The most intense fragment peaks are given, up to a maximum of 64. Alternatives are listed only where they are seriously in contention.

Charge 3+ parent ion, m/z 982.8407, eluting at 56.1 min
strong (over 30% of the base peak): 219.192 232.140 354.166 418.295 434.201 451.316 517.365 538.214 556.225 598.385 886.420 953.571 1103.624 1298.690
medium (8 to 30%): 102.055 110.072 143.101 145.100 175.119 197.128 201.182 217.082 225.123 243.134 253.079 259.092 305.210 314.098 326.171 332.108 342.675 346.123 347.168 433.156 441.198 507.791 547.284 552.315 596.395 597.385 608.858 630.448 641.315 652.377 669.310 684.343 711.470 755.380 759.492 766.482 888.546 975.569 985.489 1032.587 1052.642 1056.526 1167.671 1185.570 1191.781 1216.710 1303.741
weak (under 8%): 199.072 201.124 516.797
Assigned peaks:
Imm-E	102.06
Imm-H	110.07
y1	175.12
ES-H2O internal	199.07
LS internal	201.12
ES internal	217.08
LE-H2O internal	225.12
y2	232.14
LE internal	243.13
EE internal	259.09
cleaved tag	305.21
y6²⁺	342.68
EES internal	346.12
y3	347.17
b1	418.30
SSEE internal	433.16
y4	434.20
b2	517.37
y5	547.28
b3	630.45
y12-NH3²⁺	641.32
y6	684.34
y7	755.38
b4	759.49
y8	886.42
b6	975.57
y9	985.49
b7	1032.59
y10	1056.53
b8	1103.62
y11	1185.57
b9	1216.71
b10	1303.74
Candidates:
#1 (itraq8)-LVLEESGALSSEEIEAVMAHISN(deam)GR (0.99)
PTMs: an iTRAQ 8-plex tag on the N-terminus and deamidation on N23
Monoisotopic mass: 2945.4959 Da
Protein match: Vesicle-fusing ATPase (C7M84_017297, A0A3R7P9S4)
Residues: 600-624
Precursor neutral mass: 2945.500 Da
Order not shown by the fragments: E5-S6, S11-I14

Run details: Organism of origin: Penaeus vannamei. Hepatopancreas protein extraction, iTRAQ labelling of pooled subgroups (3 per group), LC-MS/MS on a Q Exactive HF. Recorded for this sample: material: hepatopancreas; treatment: white spot syndrome virus infection; time: 12 h post infection. Proteins were proteolysed with trypsin. Measured on Q Exactive HF.